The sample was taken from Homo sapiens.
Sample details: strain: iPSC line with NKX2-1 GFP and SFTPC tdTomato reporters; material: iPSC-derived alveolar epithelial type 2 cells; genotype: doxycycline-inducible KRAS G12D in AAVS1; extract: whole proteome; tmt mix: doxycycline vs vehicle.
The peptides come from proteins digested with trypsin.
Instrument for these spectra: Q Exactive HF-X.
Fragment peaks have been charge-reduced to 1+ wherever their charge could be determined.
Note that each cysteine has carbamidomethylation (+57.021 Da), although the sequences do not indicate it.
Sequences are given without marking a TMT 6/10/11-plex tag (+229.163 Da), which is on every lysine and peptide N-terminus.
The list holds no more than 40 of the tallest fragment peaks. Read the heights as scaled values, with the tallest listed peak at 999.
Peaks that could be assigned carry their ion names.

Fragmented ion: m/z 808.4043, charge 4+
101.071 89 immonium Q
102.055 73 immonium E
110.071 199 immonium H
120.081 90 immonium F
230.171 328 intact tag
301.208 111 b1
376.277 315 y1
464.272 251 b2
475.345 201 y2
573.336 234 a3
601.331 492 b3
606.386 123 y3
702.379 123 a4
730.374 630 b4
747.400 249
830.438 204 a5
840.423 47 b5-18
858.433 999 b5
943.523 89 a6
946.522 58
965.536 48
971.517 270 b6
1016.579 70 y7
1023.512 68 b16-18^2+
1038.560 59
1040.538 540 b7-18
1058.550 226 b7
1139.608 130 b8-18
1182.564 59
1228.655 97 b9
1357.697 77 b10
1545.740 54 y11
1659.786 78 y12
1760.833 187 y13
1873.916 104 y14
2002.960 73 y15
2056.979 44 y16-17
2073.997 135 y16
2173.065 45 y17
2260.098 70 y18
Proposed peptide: AYHEQLSVAEITNACFEPANQMVK and a sodium ion in place of a proton (+21.982 Da), position not fixed by the fragments
Conf.: probable, 90%
Could also be: none